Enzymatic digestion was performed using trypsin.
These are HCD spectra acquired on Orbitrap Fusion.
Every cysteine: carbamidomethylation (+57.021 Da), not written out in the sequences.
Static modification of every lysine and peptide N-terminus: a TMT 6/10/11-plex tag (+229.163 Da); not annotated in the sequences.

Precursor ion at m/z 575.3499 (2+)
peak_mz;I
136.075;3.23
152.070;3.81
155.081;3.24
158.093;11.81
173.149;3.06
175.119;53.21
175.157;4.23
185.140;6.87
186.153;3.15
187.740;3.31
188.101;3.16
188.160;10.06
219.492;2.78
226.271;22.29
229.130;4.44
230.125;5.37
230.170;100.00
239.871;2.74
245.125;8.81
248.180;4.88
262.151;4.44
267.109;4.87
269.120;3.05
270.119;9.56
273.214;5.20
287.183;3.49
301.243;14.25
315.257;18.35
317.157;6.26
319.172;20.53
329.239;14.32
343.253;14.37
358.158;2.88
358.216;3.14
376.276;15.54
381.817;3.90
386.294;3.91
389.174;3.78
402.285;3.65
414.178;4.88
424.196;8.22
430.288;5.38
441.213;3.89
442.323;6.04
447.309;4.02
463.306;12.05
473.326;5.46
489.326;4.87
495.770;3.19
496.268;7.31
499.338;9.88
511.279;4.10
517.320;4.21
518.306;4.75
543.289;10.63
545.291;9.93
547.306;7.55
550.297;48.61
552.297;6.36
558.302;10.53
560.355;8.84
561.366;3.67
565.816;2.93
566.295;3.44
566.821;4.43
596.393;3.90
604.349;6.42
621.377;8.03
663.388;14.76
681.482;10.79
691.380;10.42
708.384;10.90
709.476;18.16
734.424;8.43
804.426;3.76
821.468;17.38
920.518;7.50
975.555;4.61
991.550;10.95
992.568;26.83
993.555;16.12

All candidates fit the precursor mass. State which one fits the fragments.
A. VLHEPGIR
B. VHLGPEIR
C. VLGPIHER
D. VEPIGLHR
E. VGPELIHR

Option C. Matched b and y ion counts: 5 for A, 3 for B, 9 for C, 3 for D and 3 for E.

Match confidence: probable
Matched peaks: {"y1-NH3": 158.093, "y1": 175.119, "intact tag": 230.170, "a1": 301.243, "b1": 329.239, "y3-NH3": 424.196, "y3": 441.213, "b2": 442.323, "b3": 499.338, "b4": 596.393, "a5": 681.482, "y6": 708.384, "b5": 709.476, "y7-NH3": 804.426, "y7": 821.468}